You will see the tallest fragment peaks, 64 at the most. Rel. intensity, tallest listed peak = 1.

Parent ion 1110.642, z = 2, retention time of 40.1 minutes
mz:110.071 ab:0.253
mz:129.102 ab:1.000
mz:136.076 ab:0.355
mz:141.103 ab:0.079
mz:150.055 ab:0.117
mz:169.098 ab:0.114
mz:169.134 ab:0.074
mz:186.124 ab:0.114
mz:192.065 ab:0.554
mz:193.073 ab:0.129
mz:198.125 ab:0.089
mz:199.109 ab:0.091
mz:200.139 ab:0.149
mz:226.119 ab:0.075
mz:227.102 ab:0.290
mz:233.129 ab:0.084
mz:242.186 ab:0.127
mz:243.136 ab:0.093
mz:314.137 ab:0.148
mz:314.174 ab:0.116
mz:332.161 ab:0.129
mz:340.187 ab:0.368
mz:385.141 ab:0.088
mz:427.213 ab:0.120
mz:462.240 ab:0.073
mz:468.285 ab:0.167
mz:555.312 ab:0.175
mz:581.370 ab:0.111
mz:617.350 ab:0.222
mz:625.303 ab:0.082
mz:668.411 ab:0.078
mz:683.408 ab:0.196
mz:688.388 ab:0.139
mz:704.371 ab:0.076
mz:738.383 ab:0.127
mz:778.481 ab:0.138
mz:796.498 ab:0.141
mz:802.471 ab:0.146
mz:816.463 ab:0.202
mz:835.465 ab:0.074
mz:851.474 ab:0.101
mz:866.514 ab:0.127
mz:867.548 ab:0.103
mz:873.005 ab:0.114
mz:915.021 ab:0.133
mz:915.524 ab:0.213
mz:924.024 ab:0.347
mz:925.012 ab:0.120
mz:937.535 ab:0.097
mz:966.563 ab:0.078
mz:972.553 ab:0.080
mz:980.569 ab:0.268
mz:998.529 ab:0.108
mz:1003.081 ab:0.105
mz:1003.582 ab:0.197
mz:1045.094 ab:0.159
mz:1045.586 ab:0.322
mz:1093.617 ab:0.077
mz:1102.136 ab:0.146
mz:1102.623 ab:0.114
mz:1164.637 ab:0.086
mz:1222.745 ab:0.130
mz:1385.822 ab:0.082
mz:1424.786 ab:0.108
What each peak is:
mz,ion
136.076,immonium Y
198.125,b2-H2O
199.109,b2-NH3
243.136,y2-H2O
314.137,int. SPE
340.187,int. PEL
462.240,int. FAKD
468.285,int. PELK
555.312,b5
581.370,int. PELKI
617.350,y5
683.408,b6
688.388,y6
704.371,y12-NH3++
778.481,b7-H2O
796.498,b7
802.471,b14++
835.465,y7
866.514,b15++
915.021,b16-H2O++
915.524,b16-NH3++
924.024,b16++
980.569,b17++
998.529,y8
1003.081,y17++
1003.582,y17++ 13C
1045.094,b18++
1045.586,b18++ 13C
1102.136,parent-NH3++
1222.745,b11
1385.822,b12
1424.786,y12
First choice: KSPELKIANKIYFAKDIEL
Confidence: 0.90
Bonds covered: 12 of 18
Protein match: Serine protease inhibitor 3/4 isoform X1 (LOC103518206, A0A3Q0JCE8)
Protein positions: 64-82
Taxon: Diaphorina citri

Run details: The sample material stems from Diaphorina citri. The study develops methods to extract endogenous peptides from the Asian citrus psyllid, the insect vector of the bacteria causing Huanglongbing, and describes its native peptidome with a focus on candidate neuropeptides. Phenol, chloroform/methanol and TCA/acetone extraction methods were compared. Peptides extracted with phenol, chloroform/methanol or TCA/acetone methods, separated by centrifugal ultrafiltration, desalted, and analysed by high-resolution LC-MS/MS on an Orbitrap Fusion Lumos. The experiment did not involve protease digestion of the sample. The instrument used was Orbitrap Fusion Lumos.